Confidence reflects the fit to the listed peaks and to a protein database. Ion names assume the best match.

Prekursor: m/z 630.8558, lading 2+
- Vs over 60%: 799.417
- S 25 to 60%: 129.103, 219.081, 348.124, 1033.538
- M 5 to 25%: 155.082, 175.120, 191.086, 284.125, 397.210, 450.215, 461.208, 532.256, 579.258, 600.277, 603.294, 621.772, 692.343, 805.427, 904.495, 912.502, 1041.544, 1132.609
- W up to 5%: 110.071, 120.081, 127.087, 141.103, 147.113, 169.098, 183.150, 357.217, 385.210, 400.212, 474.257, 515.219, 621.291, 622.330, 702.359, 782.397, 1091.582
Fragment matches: 175.120 y1, 357.217 b3, 450.215 y4, 579.258 y5, 692.343 y6, 805.427 y7, 904.495 y8, 1033.538 y9, 1132.609 y10
Likeliest peptide: KVEVLLEGMSR (99%)
Calculated mass: 1259.6908 Da
Explained intensity: 22%
Bond coverage: 8 of 10
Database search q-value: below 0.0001
From protein: tRNA-2-methylthio-N(6)-dimethylallyladenosine synthase (miaB, Q72DE5)
Protein's organism: Nitratidesulfovibrio vulgaris
Likely also present: M[+15.9949]AELPVAPMER, 2+, precursor 630.31. Ions: 219.081 b2, 348.124 b3, 461.208 b4, 532.256 y4, 603.294 y5, 702.359 y6, 799.417 y7, 912.502 y8, 1041.544 y9

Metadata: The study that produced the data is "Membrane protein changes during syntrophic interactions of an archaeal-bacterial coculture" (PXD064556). Species listed for the study: Nitratidesulfovibrio vulgaris str. Hildenborough and Methanococcus maripaludis S2. Sample details: material: whole cells; medium: CCMA medium, anaerobic, 37 °C; time: stationary phase. Proteins were proteolysed with trypsin. The mass spectrometer used was Orbitrap Exploris 480, with HCD as the fragmentation method.